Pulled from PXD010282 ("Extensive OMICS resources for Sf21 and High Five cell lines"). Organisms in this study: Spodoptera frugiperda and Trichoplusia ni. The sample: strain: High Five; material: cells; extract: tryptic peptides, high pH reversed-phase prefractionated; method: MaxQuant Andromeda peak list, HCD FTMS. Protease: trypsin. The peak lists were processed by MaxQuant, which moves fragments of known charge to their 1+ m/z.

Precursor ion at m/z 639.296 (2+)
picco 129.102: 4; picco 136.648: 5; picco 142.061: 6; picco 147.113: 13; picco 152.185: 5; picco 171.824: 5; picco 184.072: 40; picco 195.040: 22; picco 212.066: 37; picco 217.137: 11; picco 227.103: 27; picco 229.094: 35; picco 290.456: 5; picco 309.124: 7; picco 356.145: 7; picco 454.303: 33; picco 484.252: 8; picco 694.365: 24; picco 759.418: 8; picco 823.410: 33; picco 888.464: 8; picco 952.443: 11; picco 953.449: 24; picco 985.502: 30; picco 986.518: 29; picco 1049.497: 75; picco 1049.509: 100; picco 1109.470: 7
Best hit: NNPEEGMM[Oxidation]LVK
Probability correct: 50%
Runners-up: NNPEEGM[Oxidation]MLVK (prob. 45%)
Neutral mass: 1276.577 Da
Peak assignments under the best match: 129.10 y1-H2O; 147.11 y1; 212.07 b2-NH3; 229.09 b2; 309.12 b3-NH3; 356.15 internal-PEE; 694.37 y6; 823.41 y7; 952.44 y8; 985.50 y9-CH4SO; 1049.50 y9